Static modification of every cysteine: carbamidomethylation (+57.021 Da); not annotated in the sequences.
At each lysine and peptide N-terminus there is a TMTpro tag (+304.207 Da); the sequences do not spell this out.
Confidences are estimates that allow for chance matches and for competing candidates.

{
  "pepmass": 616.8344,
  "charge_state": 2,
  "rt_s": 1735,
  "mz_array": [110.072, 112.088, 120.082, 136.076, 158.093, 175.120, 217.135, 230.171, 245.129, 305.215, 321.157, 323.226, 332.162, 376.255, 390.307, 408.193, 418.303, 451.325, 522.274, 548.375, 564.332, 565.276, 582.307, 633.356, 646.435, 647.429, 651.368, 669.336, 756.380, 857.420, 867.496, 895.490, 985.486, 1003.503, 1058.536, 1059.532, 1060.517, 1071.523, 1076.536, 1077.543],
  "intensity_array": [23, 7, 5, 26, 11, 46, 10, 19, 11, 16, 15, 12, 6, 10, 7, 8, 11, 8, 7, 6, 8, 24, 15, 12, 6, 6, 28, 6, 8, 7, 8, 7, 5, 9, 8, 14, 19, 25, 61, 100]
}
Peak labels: 175.120 [y1 +R] | 582.307 [y4 +PFY] | 669.336 [y5 +S] | 756.380 [y6 +S] | 857.420 [y7 +T] | 376.255 [b1 +A] | 564.332 [b3 +TS] | 651.368 [b4 +S] | 895.490 [b6 +PF] | 158.093 [y1-NH3] | 321.157 [y2-NH3] | 565.276 [y4-NH3] | 633.356 [b4-H2O] | 867.496 [a6] | 332.162 [SPF internal] | 408.193 [PFY internal] | 112.088 [R-NH3 immonium] | 120.082 [F immonium] | 136.076 [Y immonium] | 305.215 [cleaved tag]
Proposed peptide: ATSSPFYR (secure)
Mods: only the fixed ones; Formula: C50[13C]7H86N12[15N]2O16; Precursor mass error: +1.7 ppm; Matched intensity: 43%; Bonds covered: 6 of 7; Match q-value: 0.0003; From protein: Large ribosomal subunit protein uL24m (Mrpl24, Q9CQ06); Residues: 13-20; Species: Mus musculus; Order not fixed by the main ion series: P5-F6

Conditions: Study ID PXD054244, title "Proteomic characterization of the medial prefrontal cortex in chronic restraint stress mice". Source organism: Mus musculus. Recorded for this sample: material: medial prefrontal cortex. Enzymatic digestion was performed using trypsin. The instrument in this experiment was Orbitrap Fusion Lumos.